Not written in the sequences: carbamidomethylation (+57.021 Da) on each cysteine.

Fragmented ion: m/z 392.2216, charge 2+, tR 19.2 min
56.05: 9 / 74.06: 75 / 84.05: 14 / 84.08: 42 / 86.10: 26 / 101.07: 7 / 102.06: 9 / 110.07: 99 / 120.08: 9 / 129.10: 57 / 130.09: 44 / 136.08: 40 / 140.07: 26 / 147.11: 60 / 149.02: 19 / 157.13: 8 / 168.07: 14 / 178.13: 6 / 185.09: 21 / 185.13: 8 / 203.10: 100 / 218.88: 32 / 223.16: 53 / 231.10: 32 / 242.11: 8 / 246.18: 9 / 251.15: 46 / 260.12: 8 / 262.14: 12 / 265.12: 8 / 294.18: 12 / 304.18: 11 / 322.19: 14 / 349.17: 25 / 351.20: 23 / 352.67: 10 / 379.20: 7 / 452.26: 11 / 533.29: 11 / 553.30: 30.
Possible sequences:
1) HLAISDK (0.99)
Mods: none; Mass error: -0.0 ppm; Explained intensity: 47%; Backbone bonds with an ion: 5 of 6; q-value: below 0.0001; Protein's organism: Drosophila melanogaster; Precursor neutral mass: 782.429 Da; Residues the ladder does not order: H1-L2
Matched peaks: y1 at 147.11, y2 at 262.14, y3 at 349.17, y5 at 533.29, b2 at 251.15, b3 at 322.19, y1-H2O at 129.10, y1-NH3 at 130.09, b3-H2O at 304.18, a2 at 223.16, K-NH3 immonium at 84.08, L/I immonium at 86.10, H immonium at 110.07

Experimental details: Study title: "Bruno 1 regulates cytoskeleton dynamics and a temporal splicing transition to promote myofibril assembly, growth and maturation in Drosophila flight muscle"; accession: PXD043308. Taxon: Drosophila melanogaster. Recorded for this sample: material: flight muscle. Protease: trypsin. Precursors were fragmented using HCD; instrument: Q Exactive HF.